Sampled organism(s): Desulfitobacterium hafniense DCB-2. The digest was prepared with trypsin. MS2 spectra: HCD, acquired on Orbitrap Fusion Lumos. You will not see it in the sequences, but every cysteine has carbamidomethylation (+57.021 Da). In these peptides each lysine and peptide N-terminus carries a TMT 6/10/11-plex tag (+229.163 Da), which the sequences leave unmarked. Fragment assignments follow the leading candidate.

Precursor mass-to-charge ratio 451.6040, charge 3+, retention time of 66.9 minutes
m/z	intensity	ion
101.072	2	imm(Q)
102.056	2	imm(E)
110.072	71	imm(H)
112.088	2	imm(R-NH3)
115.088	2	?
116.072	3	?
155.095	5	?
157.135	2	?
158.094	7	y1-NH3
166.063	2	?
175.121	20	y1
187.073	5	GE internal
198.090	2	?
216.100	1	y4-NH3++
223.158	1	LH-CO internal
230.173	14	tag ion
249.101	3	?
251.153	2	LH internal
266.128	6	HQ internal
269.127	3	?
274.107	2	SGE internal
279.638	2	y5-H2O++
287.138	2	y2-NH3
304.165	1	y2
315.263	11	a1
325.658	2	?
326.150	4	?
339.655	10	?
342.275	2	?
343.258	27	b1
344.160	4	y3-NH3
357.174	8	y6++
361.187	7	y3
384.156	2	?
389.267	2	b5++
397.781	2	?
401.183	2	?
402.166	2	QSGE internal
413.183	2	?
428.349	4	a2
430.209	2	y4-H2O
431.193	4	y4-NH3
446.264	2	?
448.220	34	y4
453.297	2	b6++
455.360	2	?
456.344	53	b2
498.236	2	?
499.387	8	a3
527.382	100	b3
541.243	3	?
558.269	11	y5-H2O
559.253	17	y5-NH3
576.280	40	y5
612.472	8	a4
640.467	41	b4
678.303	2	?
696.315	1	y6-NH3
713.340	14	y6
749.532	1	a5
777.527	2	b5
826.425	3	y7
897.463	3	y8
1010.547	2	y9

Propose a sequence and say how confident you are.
{"ILALHQSGER": "firm"}